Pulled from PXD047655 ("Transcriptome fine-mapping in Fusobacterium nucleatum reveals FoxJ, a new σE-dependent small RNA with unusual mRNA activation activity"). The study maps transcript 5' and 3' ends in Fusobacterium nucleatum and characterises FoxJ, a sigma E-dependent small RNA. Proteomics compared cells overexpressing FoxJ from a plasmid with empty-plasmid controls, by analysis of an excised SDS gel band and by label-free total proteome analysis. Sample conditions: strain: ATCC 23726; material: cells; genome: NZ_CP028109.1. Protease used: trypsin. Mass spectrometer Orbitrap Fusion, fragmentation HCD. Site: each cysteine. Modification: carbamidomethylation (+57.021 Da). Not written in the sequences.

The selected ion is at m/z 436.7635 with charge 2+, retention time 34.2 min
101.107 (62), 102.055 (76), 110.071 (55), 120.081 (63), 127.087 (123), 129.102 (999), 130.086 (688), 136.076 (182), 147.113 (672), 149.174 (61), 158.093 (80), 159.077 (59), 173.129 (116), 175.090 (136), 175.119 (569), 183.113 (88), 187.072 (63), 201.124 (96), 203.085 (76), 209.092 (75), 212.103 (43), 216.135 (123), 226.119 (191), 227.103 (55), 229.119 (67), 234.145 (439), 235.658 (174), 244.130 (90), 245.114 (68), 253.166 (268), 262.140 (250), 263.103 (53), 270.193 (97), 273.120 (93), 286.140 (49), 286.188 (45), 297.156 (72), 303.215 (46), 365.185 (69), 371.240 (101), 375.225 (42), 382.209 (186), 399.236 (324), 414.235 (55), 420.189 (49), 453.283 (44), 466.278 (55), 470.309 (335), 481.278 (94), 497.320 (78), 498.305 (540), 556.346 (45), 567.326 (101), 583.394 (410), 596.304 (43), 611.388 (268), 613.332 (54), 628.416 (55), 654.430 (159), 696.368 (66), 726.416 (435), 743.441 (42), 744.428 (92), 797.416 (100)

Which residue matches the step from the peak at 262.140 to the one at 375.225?
A difference of 113.085 is observed; it matches leucine or isoleucine (L/I), residue mass 113.084.

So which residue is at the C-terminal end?
Lysine (K)

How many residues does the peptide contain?
It contains 7 residues.

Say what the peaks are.
147.11 y1, 262.14 y2, 375.23 y3, 270.19 b2, 399.24 b3, 498.31 b4, 611.39 b5, 726.42 b6, 129.10 y1-H2O, 130.09 y1-NH3, 244.13 y2-H2O, 245.11 y2-NH3, 253.17 b2-NH3, 382.21 b3-NH3, 481.28 b4-NH3, 371.24 a3, 470.31 a4, 583.39 a5, 101.11 imm K, 102.06 imm E

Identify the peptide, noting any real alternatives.
IREVLDK
P(correct): 98%
Other possibilities: none close